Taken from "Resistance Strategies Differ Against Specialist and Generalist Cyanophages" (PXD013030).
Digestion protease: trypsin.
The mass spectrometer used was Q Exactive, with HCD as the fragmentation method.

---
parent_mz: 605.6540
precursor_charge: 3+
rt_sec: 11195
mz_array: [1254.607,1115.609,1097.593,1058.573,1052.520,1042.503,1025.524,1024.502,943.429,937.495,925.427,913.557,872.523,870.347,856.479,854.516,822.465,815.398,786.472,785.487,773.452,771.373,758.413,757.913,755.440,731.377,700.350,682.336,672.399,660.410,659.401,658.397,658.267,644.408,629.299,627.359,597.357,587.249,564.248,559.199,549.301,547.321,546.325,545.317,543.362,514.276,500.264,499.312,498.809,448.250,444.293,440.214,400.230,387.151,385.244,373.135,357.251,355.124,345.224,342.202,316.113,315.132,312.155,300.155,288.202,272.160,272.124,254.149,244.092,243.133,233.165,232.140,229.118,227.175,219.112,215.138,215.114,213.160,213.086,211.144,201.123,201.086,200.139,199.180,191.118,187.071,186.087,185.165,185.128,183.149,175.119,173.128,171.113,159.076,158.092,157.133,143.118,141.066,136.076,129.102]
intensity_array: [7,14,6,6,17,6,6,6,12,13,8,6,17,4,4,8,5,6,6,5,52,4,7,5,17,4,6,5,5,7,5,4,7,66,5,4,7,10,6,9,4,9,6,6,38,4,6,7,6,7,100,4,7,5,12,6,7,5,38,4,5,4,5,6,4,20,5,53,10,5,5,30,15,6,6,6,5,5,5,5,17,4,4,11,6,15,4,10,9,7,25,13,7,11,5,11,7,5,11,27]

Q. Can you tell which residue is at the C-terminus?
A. Arginine [R].

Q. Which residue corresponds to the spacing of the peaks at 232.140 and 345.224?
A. The observed gap, 113.084, agrees with the residue mass of leucine or isoleucine (L/I), 113.084.

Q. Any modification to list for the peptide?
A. Modifications to report: none.

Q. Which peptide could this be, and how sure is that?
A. GTLIDAEGGEVETVVLGR, 99%

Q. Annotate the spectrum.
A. b2-H2O = 141.066; LG-CO internal = 143.118; y1-NH3 = 158.092; b2 = 159.076; LG internal = 171.113; TV-CO internal = 173.128; y1 = 175.119; VL-CO internal = 185.165; DA internal = 187.071; LI-CO internal = 199.180; AE internal = 201.086; TV internal = 201.123; VL internal = 213.160; y2-NH3 = 215.114; TL internal = 215.138; LI internal = 227.175; ID internal = 229.118; y2 = 232.140; EGG internal = 244.092; b3-H2O = 254.149; b3 = 272.160; IDA internal = 300.155; AEGG internal = 315.132; DAE internal = 316.113; LID internal = 342.202; y3 = 345.224; a4 = 357.251; DAEG internal = 373.135; b4 = 385.244; y4 = 444.293; y5 = 543.362; y11-H2O++ = 549.301; y6 = 644.408; b7-H2O = 682.336; b7 = 700.350; y7-H2O = 755.440; y7 = 773.452; y8-H2O = 854.516; y8 = 872.523; b10-H2O = 925.427; b10 = 943.429; b11-H2O = 1024.502; b11 = 1042.503; y10 = 1058.573; y11-H2O = 1097.593; y11 = 1115.609

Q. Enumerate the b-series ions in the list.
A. b2, b3, b4, b7, b10 and b11.

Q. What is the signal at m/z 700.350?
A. m/z 700.350 = b7; the first 7 residues (GTLIDAE), charge 1+.

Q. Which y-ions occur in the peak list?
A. y1, y2, y3, y4, y5, y6, y7, y8, y10 and y11.